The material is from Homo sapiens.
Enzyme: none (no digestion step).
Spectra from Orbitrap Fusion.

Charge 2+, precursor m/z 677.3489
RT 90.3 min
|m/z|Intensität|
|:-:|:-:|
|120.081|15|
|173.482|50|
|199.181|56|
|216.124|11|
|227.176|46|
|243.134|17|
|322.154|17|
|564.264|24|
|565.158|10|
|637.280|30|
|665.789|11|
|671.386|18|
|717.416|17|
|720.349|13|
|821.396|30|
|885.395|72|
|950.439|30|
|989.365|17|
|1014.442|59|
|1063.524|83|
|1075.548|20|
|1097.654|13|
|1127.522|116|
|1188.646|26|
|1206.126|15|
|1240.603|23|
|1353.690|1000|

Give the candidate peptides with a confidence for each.
ILLETFWERM[Oxidation] - 0.99

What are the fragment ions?
1353.690 p, 1127.522 y8, 1063.524 y8-CH4SO, 885.395 y6, 1014.442 y7, 199.181 a2, 227.176 b2, 950.439 y7-CH4SO, 637.280 y4, 821.396 y6-CH4SO, 1188.646 b9, 564.264 y8 2+, 1240.603 y9, 322.154 y2, 717.416 b6, 120.081 imm F, 720.349 y5-CH4SO

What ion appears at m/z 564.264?
m/z 564.264 = y8 2+; the last 8 residues (LETFWERM), charge 2+.